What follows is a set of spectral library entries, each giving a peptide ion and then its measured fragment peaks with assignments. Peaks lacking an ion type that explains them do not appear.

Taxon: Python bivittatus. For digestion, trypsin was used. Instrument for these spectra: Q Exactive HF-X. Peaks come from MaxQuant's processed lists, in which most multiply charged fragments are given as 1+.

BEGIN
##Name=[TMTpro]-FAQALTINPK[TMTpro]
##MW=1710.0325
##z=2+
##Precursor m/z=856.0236
# Ion m/z;norm. int.;annotation
1163.676;0.24;b8
1146.652;0.05;b8-17
1060.667;0.04;y7
1049.633;0.09;b7
1031.622;0.20;b7-18
989.634;0.07;y6
936.548;0.28;b6
918.538;0.17;b6-18
876.549;0.12;y5
835.501;0.34;b5
807.508;0.05;a5
775.500;0.09;y4
722.417;0.37;b4
694.420;0.04;a4
662.416;0.29;y3
651.379;0.26;b3
645.390;0.03;y3-17
644.408;0.05;y3-18
623.384;0.05;a3
548.373;1.00;y2
523.320;0.20;b2
452.283;0.29;b1
451.320;0.49;y1
424.289;0.10;a1
305.214;0.38;whole tag
120.081;0.09;immonium F
END
Match probability: 99%